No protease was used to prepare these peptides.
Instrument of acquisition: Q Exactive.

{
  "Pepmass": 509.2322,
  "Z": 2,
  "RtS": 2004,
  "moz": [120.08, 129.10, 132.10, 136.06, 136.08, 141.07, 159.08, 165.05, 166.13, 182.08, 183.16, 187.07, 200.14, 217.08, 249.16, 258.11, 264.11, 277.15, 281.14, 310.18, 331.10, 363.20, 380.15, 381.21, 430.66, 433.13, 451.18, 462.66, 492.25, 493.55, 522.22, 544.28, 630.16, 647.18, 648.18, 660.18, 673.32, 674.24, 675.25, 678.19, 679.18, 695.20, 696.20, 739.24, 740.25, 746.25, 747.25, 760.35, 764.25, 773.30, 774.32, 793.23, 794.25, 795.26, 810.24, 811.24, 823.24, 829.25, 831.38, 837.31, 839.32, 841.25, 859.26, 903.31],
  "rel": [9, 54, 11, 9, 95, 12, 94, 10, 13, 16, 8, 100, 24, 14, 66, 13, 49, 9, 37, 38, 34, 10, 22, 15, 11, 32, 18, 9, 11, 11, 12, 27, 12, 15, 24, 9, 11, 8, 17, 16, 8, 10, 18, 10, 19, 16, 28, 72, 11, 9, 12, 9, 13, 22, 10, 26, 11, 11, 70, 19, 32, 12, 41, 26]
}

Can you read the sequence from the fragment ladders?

The 2+ precursor ion, m/z 509.2322, has neutral mass 1016.450 Da.

y series | from C-terminus | start H2O + H+ (19.018):
y1 182.08: +163.06 = Y
y2 310.18: +128.10 = K
y3 381.21: +71.03 = A
y4 544.28: +163.07 = Y
y5 673.32: +129.04 = E
y6 760.35: +87.03 = S
y7 831.38: +71.03 = A
From the end of the y ladder to the whole peptide (MH+): 186.08 = a gap that may be W, or A + D, or E + G (this step gives no order)

b ladder (N-terminus first), start = proton (1.007):
b? 187.07: +186.06 = a gap that may be W, or A + D, or E + G (this step gives no order)
b? 258.11: +71.04 = A

Combined: [186.06]ASEYAKY. These steps give only the mass of each gap.

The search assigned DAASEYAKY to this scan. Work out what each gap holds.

The gap of 186.06 is DA, calculated 186.064.
The peptide's calculated mass is 1016.445 Da.

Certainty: very strong
Peak identities: 187.07 (b2), 136.08 (imm Y), 159.08 (a2), 760.35 (y6), 831.38 (y7), 310.18 (y2), 544.28 (y4), 380.15 (int. SEY), 451.18 (int. ASEY), 182.08 (y1), 381.21 (y3), 258.11 (b3), 492.25 (int. EYAK), 673.32 (y5), 363.20 (y3-H2O)